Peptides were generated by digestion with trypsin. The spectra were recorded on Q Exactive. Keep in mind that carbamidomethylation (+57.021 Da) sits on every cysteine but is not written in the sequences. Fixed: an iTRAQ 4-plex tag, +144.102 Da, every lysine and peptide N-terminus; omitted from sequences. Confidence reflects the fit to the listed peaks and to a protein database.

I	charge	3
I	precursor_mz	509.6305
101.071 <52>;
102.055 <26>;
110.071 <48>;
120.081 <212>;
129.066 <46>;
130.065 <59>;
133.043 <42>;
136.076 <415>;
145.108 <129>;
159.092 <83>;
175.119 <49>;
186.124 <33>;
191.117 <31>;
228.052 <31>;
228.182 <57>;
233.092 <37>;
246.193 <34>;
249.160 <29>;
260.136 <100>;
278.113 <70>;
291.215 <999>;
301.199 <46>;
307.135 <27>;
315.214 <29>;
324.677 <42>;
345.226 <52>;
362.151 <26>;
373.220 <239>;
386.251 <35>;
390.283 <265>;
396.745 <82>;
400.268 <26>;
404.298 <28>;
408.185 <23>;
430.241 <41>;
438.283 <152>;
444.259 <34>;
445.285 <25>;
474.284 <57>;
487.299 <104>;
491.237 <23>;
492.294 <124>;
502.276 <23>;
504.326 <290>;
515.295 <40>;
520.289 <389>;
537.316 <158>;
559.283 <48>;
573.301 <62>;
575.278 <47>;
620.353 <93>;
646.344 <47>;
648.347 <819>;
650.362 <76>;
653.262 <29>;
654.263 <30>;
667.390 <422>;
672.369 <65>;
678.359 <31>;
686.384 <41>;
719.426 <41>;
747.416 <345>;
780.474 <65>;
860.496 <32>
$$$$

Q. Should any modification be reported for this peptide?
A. No.

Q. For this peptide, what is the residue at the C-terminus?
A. Lysine, i.e. K.

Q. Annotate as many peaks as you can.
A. 291.22 y1 +K, 390.28 y2 +V, 504.33 y3 +N, 667.39 y4 +Y, 780.47 y5 +I, 260.14 b1 +D, 373.22 b2 +L, 520.29 b3 +F, 648.35 b4 +Q, 747.42 b5 +V, 860.50 b6 +I, 487.30 y3-NH3, 650.36 y4-NH3, 502.28 b3-H2O, 345.23 a2, 492.29 a3, 620.35 a4, 278.11 internal YN, 101.07 immonium Q, 120.08 immonium F, 136.08 immonium Y, 145.11 intact tag

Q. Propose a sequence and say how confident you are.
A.
* DLFQVIYNVK | confident

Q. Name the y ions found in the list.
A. y1, y2, y3, y4 and y5.